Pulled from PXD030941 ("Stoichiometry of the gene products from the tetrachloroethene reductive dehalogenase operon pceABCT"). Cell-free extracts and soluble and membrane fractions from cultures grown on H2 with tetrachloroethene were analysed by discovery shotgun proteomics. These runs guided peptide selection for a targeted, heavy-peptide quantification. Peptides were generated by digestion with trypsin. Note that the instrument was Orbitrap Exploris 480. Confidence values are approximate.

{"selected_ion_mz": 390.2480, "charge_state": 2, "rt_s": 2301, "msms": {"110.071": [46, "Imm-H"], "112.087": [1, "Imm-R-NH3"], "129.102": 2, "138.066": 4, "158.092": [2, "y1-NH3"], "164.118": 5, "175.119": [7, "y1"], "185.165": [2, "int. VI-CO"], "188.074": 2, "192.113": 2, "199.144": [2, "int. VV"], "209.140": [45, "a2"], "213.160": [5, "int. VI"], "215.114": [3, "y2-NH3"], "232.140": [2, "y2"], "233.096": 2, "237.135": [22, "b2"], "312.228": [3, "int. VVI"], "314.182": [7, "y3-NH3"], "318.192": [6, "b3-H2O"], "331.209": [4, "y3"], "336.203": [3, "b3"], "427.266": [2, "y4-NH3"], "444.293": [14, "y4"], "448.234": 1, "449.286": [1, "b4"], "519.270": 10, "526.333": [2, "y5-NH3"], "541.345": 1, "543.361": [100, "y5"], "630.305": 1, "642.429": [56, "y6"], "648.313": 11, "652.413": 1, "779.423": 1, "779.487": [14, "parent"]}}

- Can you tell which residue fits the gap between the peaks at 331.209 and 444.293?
  It works out to 113.084, which fits leucine or isoleucine (L/I) (residue mass 113.084).

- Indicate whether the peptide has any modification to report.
  The answer is no.

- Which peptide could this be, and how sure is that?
  1) HVVIVGR - 99%

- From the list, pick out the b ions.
  b2, b3 and b4.

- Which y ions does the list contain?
  y1, y2, y3, y4, y5 and y6.

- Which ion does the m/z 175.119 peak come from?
  m/z 175.119 is assigned as y1, that is, the last residue (R), charge 1+.

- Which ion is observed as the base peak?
  The peak at m/z 543.361 is assigned to y5, which represents the last 5 residues (VIVGR), charge 1+.